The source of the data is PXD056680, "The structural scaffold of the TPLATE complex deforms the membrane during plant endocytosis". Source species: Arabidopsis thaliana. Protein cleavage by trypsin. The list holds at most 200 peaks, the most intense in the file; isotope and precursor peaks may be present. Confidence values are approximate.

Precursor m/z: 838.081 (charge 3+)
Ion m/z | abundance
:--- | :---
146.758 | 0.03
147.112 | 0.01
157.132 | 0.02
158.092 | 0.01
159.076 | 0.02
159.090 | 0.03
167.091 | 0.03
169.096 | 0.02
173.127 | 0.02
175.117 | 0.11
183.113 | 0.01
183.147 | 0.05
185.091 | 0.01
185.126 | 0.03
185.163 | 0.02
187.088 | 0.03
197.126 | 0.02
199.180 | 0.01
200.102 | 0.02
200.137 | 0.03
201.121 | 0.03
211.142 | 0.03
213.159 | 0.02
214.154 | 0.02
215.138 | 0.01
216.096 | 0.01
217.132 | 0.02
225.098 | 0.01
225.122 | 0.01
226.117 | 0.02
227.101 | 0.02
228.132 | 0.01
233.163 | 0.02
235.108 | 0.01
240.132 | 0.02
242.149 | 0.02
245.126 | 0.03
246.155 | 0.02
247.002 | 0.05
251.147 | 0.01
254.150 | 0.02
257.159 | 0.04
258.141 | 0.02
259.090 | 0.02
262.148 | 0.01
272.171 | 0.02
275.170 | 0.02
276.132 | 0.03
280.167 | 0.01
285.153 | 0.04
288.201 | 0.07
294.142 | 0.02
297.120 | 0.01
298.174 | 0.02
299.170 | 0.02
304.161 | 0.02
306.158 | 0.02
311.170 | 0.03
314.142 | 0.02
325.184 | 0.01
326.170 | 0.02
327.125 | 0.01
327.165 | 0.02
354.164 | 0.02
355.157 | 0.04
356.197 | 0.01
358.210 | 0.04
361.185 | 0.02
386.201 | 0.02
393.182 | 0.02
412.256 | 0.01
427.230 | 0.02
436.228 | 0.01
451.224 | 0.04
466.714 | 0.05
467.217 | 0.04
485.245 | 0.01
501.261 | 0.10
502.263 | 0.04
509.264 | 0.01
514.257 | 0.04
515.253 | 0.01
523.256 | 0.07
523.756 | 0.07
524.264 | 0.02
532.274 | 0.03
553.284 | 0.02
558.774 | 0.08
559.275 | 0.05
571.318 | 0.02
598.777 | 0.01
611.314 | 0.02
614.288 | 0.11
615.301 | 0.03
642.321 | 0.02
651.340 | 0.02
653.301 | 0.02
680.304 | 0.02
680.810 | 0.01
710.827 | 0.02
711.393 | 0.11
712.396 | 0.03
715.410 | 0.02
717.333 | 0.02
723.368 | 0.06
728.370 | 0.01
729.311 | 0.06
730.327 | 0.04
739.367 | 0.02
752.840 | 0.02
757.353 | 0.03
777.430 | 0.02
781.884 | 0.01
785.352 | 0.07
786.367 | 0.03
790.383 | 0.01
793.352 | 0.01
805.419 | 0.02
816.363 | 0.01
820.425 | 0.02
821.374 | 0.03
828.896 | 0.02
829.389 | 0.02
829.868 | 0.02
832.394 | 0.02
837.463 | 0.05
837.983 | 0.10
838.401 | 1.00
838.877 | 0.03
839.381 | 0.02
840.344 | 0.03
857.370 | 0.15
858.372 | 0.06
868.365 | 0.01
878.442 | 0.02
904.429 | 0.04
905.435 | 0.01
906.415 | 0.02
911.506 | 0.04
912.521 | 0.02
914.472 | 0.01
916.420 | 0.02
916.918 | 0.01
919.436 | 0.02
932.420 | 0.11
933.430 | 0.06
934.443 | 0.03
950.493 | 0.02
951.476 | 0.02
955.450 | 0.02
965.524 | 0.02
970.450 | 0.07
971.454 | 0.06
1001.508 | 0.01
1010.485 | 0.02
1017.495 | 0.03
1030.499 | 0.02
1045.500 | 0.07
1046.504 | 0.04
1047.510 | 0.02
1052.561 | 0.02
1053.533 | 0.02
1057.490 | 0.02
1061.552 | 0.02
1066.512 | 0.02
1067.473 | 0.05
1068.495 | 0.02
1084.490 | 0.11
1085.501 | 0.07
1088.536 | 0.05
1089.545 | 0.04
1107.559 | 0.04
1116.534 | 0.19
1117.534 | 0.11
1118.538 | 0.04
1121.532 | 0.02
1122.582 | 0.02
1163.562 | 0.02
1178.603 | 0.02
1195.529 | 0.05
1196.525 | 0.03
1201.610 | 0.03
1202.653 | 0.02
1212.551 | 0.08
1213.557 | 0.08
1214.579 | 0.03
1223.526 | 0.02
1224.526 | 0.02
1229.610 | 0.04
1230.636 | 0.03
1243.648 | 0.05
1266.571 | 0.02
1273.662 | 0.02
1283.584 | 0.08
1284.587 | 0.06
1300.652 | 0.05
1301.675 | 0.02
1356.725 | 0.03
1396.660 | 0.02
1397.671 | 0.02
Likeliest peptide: no peptide assigned